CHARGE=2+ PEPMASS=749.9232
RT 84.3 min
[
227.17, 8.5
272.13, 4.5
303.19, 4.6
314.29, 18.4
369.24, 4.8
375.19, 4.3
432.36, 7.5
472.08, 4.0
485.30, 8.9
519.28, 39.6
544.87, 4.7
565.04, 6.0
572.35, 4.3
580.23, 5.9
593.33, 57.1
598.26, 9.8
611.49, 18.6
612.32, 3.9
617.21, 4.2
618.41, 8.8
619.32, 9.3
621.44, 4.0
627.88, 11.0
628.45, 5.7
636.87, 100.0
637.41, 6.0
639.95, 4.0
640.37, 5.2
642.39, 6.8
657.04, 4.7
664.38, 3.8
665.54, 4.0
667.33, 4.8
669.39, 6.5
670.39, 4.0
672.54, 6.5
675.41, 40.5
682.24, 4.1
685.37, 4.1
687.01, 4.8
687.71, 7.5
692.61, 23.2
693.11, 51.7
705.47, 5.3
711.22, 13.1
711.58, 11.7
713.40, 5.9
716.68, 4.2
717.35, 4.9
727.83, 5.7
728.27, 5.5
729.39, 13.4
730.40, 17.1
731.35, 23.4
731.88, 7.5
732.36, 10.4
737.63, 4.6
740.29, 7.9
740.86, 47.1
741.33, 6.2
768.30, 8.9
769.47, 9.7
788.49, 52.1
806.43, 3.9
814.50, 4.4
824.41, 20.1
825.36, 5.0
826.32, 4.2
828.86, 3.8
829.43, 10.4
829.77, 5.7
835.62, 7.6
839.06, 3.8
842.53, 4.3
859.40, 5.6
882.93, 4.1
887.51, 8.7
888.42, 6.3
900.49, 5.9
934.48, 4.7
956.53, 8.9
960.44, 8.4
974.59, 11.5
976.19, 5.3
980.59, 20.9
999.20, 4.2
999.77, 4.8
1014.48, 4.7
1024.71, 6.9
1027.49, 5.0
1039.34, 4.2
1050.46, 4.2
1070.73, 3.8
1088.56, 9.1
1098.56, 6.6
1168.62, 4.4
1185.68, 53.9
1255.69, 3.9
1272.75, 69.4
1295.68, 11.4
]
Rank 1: LISPNSVIGVSEVGK - 0.99
Elemental formula: C66H115N17O22 | Theoretical neutral mass: 1497.8403 Da | Precursor mass error: -5.6 ppm | Bond coverage: 12 of 14 | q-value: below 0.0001 | Species: Prymnesium parvum | Measured neutral mass: 1497.832 Da | Order taken from the database: G14-K15
Explained peaks:
303.19 → y3
432.36 → y4
519.28 → y5
618.41 → y6
675.41 → y7
788.49 → y8
887.51 → y9
974.59 → y10
1088.56 → y11
544.87 → y11^2+
1185.68 → y12
593.33 → y12^2+
1272.75 → y13
636.87 → y13^2+
227.17 → b2
314.29 → b3
711.58 → b7
824.41 → b8
980.59 → b10
1295.68 → b13
956.53 → y10-18
1255.69 → y13-17
627.88 → y13-18^2+
806.43 → b8-18
740.86 → precursor-18^2+
825.36 → b8 M+1
888.42 → y9 M+1

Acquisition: The specimen is from Prymnesium parvum. Sample details: strain: 12B1; material: lyophilized cell pellet; extract: tryptic peptides (urea/SDS lysate). The proteins underwent trypsin digestion. The instrument was Orbitrap Fusion, and the fragmentation method was CID. Low-resolution MS/MS; allow 0.5 m/z on fragment masses.